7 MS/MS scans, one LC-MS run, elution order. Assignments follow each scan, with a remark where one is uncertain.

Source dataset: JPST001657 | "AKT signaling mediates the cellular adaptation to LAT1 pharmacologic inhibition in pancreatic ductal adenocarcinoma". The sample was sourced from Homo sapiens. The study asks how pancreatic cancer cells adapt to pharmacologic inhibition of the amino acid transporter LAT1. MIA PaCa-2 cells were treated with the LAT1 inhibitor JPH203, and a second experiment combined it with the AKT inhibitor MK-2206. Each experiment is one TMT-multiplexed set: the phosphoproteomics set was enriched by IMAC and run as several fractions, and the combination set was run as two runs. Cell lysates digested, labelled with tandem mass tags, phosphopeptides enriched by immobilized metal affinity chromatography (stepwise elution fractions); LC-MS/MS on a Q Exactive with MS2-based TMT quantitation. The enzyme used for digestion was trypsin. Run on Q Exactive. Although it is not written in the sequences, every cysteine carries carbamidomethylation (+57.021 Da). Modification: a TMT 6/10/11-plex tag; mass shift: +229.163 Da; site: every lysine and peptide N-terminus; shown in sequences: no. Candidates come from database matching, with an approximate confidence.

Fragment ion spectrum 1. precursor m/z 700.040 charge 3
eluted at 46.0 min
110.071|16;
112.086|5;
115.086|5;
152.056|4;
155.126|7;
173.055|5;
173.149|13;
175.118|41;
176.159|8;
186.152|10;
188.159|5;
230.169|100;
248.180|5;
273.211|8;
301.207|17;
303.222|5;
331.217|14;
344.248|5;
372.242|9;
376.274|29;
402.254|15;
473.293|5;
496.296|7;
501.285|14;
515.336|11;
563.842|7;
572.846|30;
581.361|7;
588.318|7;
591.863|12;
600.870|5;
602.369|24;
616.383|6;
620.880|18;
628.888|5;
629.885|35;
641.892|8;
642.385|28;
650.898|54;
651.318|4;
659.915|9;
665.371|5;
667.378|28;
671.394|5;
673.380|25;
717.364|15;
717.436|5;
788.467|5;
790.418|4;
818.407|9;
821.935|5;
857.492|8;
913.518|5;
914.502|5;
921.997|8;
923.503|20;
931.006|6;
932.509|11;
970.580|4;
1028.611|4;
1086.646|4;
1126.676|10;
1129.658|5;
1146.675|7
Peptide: AAESETPGKS[+79.9663]PEK, very high
Mods: phosphorylation on S10
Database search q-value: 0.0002
Taxon: Homo sapiens
Neutral mass: 2097.098 Da
Order not shown by the fragments: P7-K9, P11-E12
Annotation: 230.169 -> cleaved tag, 376.274 -> y1, 667.378 -> precursor-H3PO4+++, 642.385 -> y8-H3PO4++, 602.369 -> y3, 301.207 -> b1, 717.364 -> b5, 501.285 -> b3, 591.863 -> y7-H3PO4++, 818.407 -> b6, 372.242 -> b2, 273.211 -> a1, 588.318 -> b4, 344.248 -> a2, 473.293 -> a3, 665.371 -> b9++, 671.394 -> y4-H3PO4

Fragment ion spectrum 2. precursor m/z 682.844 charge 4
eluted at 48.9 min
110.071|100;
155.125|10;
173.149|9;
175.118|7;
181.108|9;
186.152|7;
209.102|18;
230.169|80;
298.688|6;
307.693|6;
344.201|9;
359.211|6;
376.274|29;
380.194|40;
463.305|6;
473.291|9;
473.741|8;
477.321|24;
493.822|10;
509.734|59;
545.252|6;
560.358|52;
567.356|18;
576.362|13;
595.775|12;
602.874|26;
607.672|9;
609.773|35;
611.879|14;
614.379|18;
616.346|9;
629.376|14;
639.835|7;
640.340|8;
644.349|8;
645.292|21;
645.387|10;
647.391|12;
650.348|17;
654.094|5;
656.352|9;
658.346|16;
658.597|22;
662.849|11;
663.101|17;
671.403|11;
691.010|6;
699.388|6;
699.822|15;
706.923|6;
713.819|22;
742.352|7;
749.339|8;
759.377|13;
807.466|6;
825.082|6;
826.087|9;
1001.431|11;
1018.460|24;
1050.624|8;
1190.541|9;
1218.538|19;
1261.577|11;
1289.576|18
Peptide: EREDSGDAEAHAFKS[+79.9663]PSK, very high
Mods: phosphorylation on S15
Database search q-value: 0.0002
Taxon: Homo sapiens
Neutral mass: 2727.347 Da
Order not shown by the fragments: R2-E3, S5-D7, F13-S15
Annotation: 110.071 -> Imm-H, 230.169 -> cleaved tag, 509.734 -> b7++, 560.358 -> y3, 380.194 -> b4++, 609.773 -> b9++, 376.274 -> y1, 602.874 -> y7-H3PO4++, 1018.460 -> b7, 658.597 -> precursor-H3PO4++++ iso1, 713.819 -> b11++, 645.292 -> b10++, 1218.538 -> b9, 1289.576 -> b10, 209.102 -> int AH, 567.356 -> y6-H3PO4++, 658.346 -> precursor-H3PO4++++, 629.376 -> y4-H3PO4, 759.377 -> b4, 1001.431 -> b7-NH3, 1261.577 -> a10, 671.403 -> y8-H3PO4++, 493.822 -> y5-H3PO4++, 181.108 -> int AH-CO, 616.346 -> y6++, 1190.541 -> a9, 749.339 -> b12++, 644.349 -> b3, 742.352 -> b4-NH3, 545.252 -> b8++, 706.923 -> y9-H3PO4++, 359.211 -> b1, 463.305 -> y2

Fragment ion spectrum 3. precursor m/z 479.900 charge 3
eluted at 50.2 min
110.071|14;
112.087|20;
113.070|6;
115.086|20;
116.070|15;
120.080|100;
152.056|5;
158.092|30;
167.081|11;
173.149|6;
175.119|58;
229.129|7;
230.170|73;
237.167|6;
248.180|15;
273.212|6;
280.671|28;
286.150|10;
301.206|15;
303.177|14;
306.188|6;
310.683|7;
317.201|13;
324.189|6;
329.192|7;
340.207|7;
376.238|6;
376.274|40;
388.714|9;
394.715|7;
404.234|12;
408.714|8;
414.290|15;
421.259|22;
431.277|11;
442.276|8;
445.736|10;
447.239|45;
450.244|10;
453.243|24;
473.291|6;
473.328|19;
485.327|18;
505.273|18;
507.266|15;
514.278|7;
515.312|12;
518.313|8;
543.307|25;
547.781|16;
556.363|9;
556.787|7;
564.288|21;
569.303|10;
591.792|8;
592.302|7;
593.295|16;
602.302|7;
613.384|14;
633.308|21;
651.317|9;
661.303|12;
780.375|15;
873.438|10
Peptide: SSRFS[+79.9663]GGFGAR, very high
Mods: phosphorylation on S5
Taxon: Homo sapiens
Neutral mass: 1436.678 Da
Order not shown by the fragments: F4-S5, G9-A10
Annotation: 120.080 -> Imm-F, 230.170 -> cleaved tag, 175.119 -> y1, 447.239 -> precursor-H3PO4+++, 158.092 -> y1-NH3, 280.671 -> b3++, 543.307 -> b3-NH3, 564.288 -> y6, 633.308 -> y7-H3PO4, 112.087 -> Imm-R-NH3, 547.781 -> b9-H3PO4++, 780.375 -> y8-H3PO4, 507.266 -> y5, 303.177 -> y3, 317.201 -> b1, 404.234 -> b2, 450.244 -> y4, 445.736 -> b7-H3PO4++, 286.150 -> y3-NH3, 388.714 -> b5-H3PO4++, 229.129 -> y2-NH3, 376.238 -> a2

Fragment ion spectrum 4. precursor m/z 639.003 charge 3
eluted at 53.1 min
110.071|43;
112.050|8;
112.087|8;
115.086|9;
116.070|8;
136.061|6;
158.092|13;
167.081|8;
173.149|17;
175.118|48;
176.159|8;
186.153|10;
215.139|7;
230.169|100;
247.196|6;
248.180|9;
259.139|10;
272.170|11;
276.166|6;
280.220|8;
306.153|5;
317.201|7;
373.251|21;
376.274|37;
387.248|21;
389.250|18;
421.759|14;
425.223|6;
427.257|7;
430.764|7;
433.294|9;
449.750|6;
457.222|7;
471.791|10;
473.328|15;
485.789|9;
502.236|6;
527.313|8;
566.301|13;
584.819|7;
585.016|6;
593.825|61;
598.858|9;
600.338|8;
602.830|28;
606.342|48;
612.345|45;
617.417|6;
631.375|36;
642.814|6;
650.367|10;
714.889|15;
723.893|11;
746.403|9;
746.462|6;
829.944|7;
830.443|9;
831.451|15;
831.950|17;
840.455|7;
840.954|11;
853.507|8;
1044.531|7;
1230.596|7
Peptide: KGES[+79.9663]QTDIEITR, high; else KGESQT[+79.9663]DIEITR, very low
These differ only in where the modification sits.
Mods: phosphorylation on S4
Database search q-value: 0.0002
Taxon: Homo sapiens
Neutral mass: 1913.987 Da
Order not shown by the fragments: K1-E3, S4-T6, I8-E9
Annotation under the best match: 230.169 -> cleaved tag, 593.825 -> b7-H3PO4++, 175.118 -> y1, 606.342 -> precursor-H3PO4+++, 631.375 -> y5, 387.248 -> b3++, 389.250 -> y3, 714.889 -> b9-H3PO4++, 421.759 -> b4-H3PO4++, 158.092 -> y1-NH3, 259.139 -> y2-NH3, 650.367 -> b8-H3PO4++, 746.403 -> y6, 485.789 -> b5-H3PO4++, 112.087 -> Imm-R-NH3, 1230.596 -> y11-H3PO4, 1044.531 -> y9-H3PO4, 642.814 -> b7++, 276.166 -> y2

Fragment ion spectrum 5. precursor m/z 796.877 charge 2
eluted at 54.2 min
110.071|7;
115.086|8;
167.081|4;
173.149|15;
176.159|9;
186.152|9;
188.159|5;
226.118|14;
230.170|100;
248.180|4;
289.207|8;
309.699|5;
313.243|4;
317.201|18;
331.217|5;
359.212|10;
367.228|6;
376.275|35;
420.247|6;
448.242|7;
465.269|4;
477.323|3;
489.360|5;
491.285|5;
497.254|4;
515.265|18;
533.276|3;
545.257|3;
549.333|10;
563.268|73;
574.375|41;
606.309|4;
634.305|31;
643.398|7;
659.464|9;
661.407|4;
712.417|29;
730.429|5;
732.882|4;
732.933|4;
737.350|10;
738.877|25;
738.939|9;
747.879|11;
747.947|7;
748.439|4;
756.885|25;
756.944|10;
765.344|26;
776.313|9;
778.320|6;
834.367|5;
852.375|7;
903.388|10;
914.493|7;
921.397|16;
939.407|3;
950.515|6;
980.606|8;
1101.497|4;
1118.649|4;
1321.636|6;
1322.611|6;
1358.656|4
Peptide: SMDAMSS[+79.9663]PTK, high; else SMDAMS[+79.9663]SPTK, very low
These differ only in where the modification sits.
Mods: phosphorylation on S7
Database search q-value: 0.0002
Taxon: Homo sapiens
Neutral mass: 1591.739 Da
Order not shown by the fragments: none
Annotation under the best match: 230.170 -> cleaved tag, 563.268 -> b3, 574.375 -> y3, 376.275 -> y1, 634.305 -> b4, 765.344 -> b5, 317.201 -> b1, 921.397 -> b7-H3PO4, 737.350 -> a5, 289.207 -> a1, 852.375 -> b6, 643.398 -> y4-H3PO4, 448.242 -> b2, 420.247 -> a2, 730.429 -> y5-H3PO4, 834.367 -> b6-H2O, 606.309 -> a4, 477.323 -> y2, 545.257 -> b3-H2O

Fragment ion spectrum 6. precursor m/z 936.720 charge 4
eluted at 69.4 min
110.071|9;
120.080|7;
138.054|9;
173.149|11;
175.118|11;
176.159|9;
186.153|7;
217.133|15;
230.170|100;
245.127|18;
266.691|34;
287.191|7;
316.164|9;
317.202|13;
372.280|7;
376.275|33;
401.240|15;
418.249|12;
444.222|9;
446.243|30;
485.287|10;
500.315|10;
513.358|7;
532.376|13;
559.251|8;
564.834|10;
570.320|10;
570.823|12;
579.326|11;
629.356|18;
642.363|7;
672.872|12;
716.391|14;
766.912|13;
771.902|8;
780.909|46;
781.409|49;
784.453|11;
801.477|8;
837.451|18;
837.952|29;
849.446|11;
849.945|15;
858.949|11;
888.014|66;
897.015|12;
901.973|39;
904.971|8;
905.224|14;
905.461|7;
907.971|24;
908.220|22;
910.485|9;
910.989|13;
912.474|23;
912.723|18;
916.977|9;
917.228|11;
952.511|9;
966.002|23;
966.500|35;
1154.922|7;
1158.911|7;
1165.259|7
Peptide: SEPVKEESSELEQPFAQDTSS[+79.9663]VGPDRK, low; else SEPVKEESSELEQPFAQDT[+79.9663]SSVGPDRK, very low; else SEPVKEESSELEQPFAQDTS[+79.9663]SVGPDRK, very low
These differ only in where the modification sits.
Neutral mass: 3742.851 Da
Annotation under the best match: 230.170 -> cleaved tag, 781.409 -> b10++ iso1, 780.909 -> b10++, 901.973 -> b12++, 966.500 -> b13++ iso1, 266.691 -> y2++, 376.275 -> y1, 446.243 -> b2, 837.952 -> b11++ iso1, 966.002 -> b13++, 629.356 -> b7++, 837.451 -> b11++, 401.240 -> y5++, 716.391 -> b9++, 532.376 -> y2, 317.202 -> b1, 418.249 -> a2, 672.872 -> b8++, 784.453 -> y5-NH3, 579.326 -> y9-H3PO4++, 564.834 -> b6++, 485.287 -> y7-H3PO4++, 500.315 -> b5++, 444.222 -> int QPFA, 316.164 -> int PFA, 559.251 -> int PFAQD, 801.477 -> y5, 771.902 -> b10-H2O++, 642.363 -> b4, 120.080 -> Imm-F

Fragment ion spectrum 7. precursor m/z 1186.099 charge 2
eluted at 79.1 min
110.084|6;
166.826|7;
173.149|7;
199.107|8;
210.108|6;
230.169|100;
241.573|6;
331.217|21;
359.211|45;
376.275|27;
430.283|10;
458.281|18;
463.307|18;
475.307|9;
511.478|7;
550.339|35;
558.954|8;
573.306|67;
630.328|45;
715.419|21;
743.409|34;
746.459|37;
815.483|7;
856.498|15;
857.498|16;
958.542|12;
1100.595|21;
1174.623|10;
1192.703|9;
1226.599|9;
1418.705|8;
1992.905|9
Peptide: EVDGLLTSEPMGS[+79.9663]PVSSK, very high
Mods: phosphorylation on S13
Taxon: Homo sapiens
Neutral mass: 2370.183 Da
Order not shown by the fragments: T7-S13, P14-V15
Annotation: 230.169 -> cleaved tag, 573.306 -> b3, 359.211 -> b1, 630.328 -> b4, 746.459 -> y5, 550.339 -> y3, 743.409 -> b5, 376.275 -> y1, 1100.595 -> y9-H3PO4, 331.217 -> a1, 715.419 -> a5, 463.307 -> y2, 458.281 -> b2, 857.498 -> b6 iso1, 856.498 -> b6, 430.283 -> a2, 815.483 -> y6-H3PO4